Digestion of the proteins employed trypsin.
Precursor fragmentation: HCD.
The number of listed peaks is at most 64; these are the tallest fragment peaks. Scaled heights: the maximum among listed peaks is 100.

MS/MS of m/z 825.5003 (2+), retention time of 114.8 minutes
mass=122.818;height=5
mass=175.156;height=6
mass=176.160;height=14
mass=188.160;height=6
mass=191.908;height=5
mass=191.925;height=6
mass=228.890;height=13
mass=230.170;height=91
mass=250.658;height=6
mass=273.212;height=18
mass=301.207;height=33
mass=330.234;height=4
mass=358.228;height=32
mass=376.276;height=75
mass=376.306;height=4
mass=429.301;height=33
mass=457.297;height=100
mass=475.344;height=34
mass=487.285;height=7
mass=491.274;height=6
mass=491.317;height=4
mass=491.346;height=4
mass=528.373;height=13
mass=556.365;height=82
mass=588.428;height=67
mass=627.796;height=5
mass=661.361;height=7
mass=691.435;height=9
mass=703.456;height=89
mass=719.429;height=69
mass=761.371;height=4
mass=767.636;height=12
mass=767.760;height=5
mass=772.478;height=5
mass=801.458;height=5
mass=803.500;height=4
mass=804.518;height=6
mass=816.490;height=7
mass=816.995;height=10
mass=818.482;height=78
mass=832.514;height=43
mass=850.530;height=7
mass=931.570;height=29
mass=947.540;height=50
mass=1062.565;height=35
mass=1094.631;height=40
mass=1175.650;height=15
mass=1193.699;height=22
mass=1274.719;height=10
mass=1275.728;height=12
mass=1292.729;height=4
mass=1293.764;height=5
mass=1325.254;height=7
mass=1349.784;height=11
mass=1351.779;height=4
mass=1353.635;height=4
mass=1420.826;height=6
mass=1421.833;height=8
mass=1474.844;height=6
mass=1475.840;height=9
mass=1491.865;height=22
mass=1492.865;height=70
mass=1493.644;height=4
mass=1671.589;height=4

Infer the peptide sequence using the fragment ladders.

The precursor at m/z 825.5003, charge 2+, has a neutral mass of 1648.986 Da.

Here is the y series, read from the C-terminus and starting from water plus a proton (19.018):
y1 376.276: +357.258 = K(+229.16)
y2 475.344: +99.068 = V
y3 588.428: +113.084 = L/I
y4 703.456: +115.028 = D
y5 818.482: +115.026 = perhaps D
y6 931.570: +113.088 = L/I
y7 1094.631: +163.061 = Y
y8 1193.699: +99.068 = V
y 1349.784: +156.085 = possibly R, or G + V (order not shown)
MH+ minus the last y ion: 300.21 = A with the terminal +229.16

Series: b; read from: N-terminus; start: a proton (1.007):
b1 301.207: +300.200 = A with the terminal +229.16
b2 358.228: +57.021 = G
b3 457.297: +99.069 = V
b4 556.365: +99.068 = V
b5 719.429: +163.064 = Y
b6 832.514: +113.085 = L/I
b7 947.540: +115.026 = perhaps D
b8 1062.565: +115.025 = D
b9 1175.650: +113.085 = L/I
b10 1274.719: +99.069 = V
Subtract the last b ion from the whole peptide (MH+, less water): 357.26 = K(+229.16)

Partial sequence: [TMT6plex]-AGVVYL{115.026}DLVK[TMT6plex]. Each L may be isoleucine.

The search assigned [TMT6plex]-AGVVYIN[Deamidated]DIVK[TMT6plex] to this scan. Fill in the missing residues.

- N[Deamidated]: calculated 115.027, observed 115.026
Total: 1648.981 Da calculated, 1648.986 Da from the precursor.

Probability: 0.99
Interpreted peaks: y1+ 376.28 | y2+ 475.34 | y3+ 588.43 | y4+ 703.46 | y5+ 818.48 | y6+ 931.57 | y7+ 1094.63 | y8+ 1193.70 | y10+ 1349.78 | b1+ 301.21 | b2+ 358.23 | b3+ 457.30 | b4+ 556.37 | b5+ 719.43 | b6+ 832.51 | b7+ 947.54 | b8+ 1062.57 | b9+ 1175.65 | b10+ 1274.72 | y5-NH3+ 801.46 | a1+ 273.21 | a2+ 330.23 | a3+ 429.30 | a4+ 528.37 | a5+ 691.44 | a6+ 804.52 | parent-H2O++ 816.49 | intact tag 230.17 | parent-H2O++ isotope 817.00 | b10+ isotope 1275.73